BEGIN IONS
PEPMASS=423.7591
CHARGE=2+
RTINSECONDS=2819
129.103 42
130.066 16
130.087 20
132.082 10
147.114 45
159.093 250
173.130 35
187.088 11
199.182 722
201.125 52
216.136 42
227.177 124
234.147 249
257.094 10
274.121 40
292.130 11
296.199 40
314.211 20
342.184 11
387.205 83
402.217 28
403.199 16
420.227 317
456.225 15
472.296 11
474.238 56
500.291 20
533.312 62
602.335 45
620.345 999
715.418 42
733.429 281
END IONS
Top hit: IISLWSK (prob. 99%)
Molecular formula: C41H67N9O10; Intensity explained: 97%; Order not shown by the fragments: none
Peak identities: 620.345 = y5+; 199.182 = a2+; 420.227 = y3+; 733.429 = y6+; 159.093 = imm(W); 234.147 = y2+; 227.177 = b2+; 387.205 = int SLW; 533.312 = y4+; 474.238 = int SLWS; 201.125 = int IS; 602.335 = y5-H2O+; 147.114 = y1+; 715.418 = y6-H2O+; 129.103 = y1-H2O+; 216.136 = y2-H2O+; 274.121 = int WS; 296.199 = b3-H2O+; 173.130 = int IS-CO; 402.217 = y3-H2O+; 500.291 = int ISLW; 314.211 = b3+; 130.087 = y1-NH3+; 403.199 = y3-NH3+

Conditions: Sample organism: Homo sapiens. The digesting enzyme was trypsin. Ion dissociation was performed by HCD.